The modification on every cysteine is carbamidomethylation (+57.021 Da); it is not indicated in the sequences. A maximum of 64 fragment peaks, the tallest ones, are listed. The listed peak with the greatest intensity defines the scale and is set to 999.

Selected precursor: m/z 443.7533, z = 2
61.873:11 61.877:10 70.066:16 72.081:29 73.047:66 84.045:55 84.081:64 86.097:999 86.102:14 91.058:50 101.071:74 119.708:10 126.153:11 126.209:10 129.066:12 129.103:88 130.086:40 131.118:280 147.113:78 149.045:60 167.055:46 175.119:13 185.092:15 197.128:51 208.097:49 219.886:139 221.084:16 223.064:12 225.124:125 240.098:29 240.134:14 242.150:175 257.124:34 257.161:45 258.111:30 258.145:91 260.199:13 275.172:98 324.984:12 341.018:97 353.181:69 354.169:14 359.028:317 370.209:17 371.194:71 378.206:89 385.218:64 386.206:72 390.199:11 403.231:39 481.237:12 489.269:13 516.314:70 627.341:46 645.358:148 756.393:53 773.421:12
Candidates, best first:
  LQELQQK | 99%
Modified residues: none | Chemical formula: C38H67N11O13 | Theoretical neutral mass: 885.4920 Da | Observed mass: 885.492 Da | Order not shown by the fragments: none
Peak assignments: 84.05 [imm(E-H2O)], 84.08 [imm(K-NH3)], 86.10 [imm(L/I)], 101.07 [imm(Q)], 129.10 [y1-H2O+], 130.09 [y1-NH3+], 147.11 [y1+], 225.12 [b2-NH3+], 240.10 [int. QE-H2O], 242.15 [b2+], 257.12 [int. QQ], 257.16 [y2-H2O+], 258.11 [int. QE], 258.15 [y2-NH3+], 275.17 [y2+], 353.18 [b3-H2O+], 354.17 [b3-NH3+], 370.21 [int. LQQ], 371.19 [b3+], 378.21 [y6-H2O++], 385.22 [y3-H2O+], 386.21 [y3-NH3+], 403.23 [y3+], 516.31 [y4+], 645.36 [y5+], 756.39 [y6-NH3+], 773.42 [y6+]

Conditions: Species sampled: Drosophila melanogaster. Proteins were proteolysed with trypsin. The spectra come from Q Exactive HF, and fragmentation was by HCD.